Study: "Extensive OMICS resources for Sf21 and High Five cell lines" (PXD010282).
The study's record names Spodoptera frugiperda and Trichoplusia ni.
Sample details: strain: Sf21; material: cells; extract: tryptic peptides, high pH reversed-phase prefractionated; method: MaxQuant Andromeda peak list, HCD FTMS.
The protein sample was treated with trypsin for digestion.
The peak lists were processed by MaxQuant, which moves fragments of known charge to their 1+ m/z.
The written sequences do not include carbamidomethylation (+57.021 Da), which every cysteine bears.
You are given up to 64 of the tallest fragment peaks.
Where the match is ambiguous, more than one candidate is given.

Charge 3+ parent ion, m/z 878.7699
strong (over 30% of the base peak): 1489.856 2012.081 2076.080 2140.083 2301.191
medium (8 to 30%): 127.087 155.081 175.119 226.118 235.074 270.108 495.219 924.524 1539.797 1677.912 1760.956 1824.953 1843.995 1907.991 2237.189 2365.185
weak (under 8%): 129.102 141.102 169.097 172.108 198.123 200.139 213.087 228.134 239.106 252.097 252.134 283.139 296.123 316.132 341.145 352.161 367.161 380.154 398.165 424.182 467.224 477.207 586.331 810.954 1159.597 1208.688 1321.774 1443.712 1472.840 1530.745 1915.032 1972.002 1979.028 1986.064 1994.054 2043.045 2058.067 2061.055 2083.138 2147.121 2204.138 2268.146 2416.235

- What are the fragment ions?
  [(175.119, "y1"), (586.331, "y6"), (924.524, "y10"), (1208.688, "y12"), (1321.774, "y13"), (1489.856, "y15"), (810.954, "y16²⁺"), (1677.912, "y17"), (1824.953, "y18"), (1972.002, "y19"), (2043.045, "y20"), (2140.083, "y21"), (2268.146, "y23"), (2365.185, "y24"), (155.081, "b2"), (270.108, "b3"), (367.161, "b4"), (424.182, "b5"), (495.219, "b6"), (1472.840, "y15-NH3"), (1760.956, "y18-CH4SO"), (1907.991, "y19-CH4SO"), (1979.028, "y20-CH4SO"), (2076.080, "y21-CH4SO"), (2147.121, "y22-CH4SO"), (2204.138, "y23-CH4SO"), (2301.191, "y24-CH4SO"), (2416.235, "y25-CH4SO"), (252.097, "b3-H2O"), (477.207, "b6-H2O"), (127.087, "a2"), (467.224, "a6"), (226.118, "internal PGA"), (316.132, "internal PAM(ox)"), (341.145, "internal DPGA")]

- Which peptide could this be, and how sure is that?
  GPDPGAPAM(ox)M(ox)GMPAIQRPGLAPATAAR, 0.95

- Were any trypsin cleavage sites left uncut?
  Missed cleavages: none.

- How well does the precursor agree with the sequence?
  Against the calculated m/z of 878.7698, the error is +0.1 ppm.

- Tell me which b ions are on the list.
  b2, b3, b4, b5 and b6.

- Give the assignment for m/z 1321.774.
  What appears at m/z 1321.774 is y13, namely the last 13 residues (IQRPGLAPATAAR), charge 1+.